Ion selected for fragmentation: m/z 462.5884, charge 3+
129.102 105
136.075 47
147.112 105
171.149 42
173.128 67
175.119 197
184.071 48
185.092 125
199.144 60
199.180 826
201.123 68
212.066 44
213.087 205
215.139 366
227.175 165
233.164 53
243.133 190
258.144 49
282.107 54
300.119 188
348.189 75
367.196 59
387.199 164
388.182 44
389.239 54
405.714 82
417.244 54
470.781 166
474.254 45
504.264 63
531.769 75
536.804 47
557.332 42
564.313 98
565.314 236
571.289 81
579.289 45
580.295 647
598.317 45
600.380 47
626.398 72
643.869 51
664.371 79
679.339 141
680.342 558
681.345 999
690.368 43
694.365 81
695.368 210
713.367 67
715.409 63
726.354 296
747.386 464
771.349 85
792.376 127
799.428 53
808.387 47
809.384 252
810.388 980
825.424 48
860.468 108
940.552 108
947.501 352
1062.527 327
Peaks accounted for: 147.112 y1 +K; 389.239 y3 +IE; 504.264 y4 +D; 690.368 y5 +K[Carboxymethyl]; 747.386 y6 +G; 860.468 y7 +I; 947.501 y8 +S; 474.254 y8^2+; 1062.527 y9 +D; 531.769 y9^2+; 580.295 y10^2+ +P; 387.199 y10^3+; 227.175 b2 +LI; 129.102 y1-H2O; 258.144 y2-H2O; 571.289 y10-H2O^2+; 199.180 a2; 282.107 int. PDS-H2O; 300.119 int. PDS
Candidate: LIPDSIGK[Carboxymethyl]DIEK
Estimated probability: 0.75
Neutral mass: 1384.743 Da

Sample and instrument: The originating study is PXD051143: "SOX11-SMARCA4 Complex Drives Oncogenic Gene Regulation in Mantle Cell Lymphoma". The sample was prepared from Homo sapiens. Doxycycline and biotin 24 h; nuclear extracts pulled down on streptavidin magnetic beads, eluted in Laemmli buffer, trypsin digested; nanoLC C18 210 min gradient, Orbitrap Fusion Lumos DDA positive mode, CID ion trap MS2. Recorded for this sample: strain: JVM2; material: nuclear protein extract; genotype: BioID2-SOX11 fusion; treatment: doxycycline 0.1 ug/mL and biotin 50 uM; time: 24 h; extract: streptavidin pull-down of biotinylated proteins. Proteolysis: trypsin. The fragmentation method was HCD, and the measurements were made on Orbitrap Fusion Lumos.